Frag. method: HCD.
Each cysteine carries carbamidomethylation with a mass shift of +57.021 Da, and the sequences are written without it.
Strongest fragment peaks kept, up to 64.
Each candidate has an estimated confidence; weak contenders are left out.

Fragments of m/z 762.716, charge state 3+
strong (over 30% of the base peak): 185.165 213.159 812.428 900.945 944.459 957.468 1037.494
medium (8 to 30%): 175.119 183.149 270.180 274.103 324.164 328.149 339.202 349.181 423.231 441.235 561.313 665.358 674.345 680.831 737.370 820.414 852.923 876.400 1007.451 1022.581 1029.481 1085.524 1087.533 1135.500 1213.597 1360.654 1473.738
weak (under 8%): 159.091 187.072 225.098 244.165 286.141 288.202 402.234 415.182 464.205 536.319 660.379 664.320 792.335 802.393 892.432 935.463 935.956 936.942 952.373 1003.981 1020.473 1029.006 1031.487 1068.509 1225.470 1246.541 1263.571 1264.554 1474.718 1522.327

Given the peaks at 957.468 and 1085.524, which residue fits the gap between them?
The observed gap, 128.056, agrees with the residue mass of glutamine (Q), 128.059.

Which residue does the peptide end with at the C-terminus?
Arginine (R)

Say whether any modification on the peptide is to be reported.
No reportable modification.

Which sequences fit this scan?
LVGESPTELFQQHCVSWLR
Estimated probability: 99%

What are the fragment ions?
- 159.091: imm W
- 175.119: y1
- 185.165: a2
- 187.072: internal GE
- 213.159: b2
- 270.180: b3
- 274.103: internal GES
- 286.141: internal VGE
- 288.202: y2
- 328.149: internal PTE
- 415.182: internal ESPT
- 441.235: internal PTEL
- 561.313: y4
- 660.379: y5
- 680.831: y10^2
- 737.370: y11^2
- 802.393: y6-18
- 820.414: y6
- 892.432: y14-17^2
- 900.945: y14^2
- 935.463: y15-18^2
- 935.956: y15-17^2
- 944.459: y15^2
- 957.468: y7
- 1037.494: y17^2
- 1068.509: y8-17
- 1085.524: y8
- 1213.597: y9
- 1360.654: y10
- 1473.738: y11

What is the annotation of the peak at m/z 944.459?
That peak, m/z 944.459, is y15^2: the last 15 residues (SPTELFQQHCVSWLR), charge 2+.

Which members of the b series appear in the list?
b2 and b3.

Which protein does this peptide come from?
Proline-, glutamic acid- and leucine-rich protein 1 (PELP1, Q8IZL8), residues 115 to 133.

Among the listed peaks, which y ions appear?
y1, y2, y4, y5, y6, y7, y8, y9, y10, y11, y14, y15 and y17.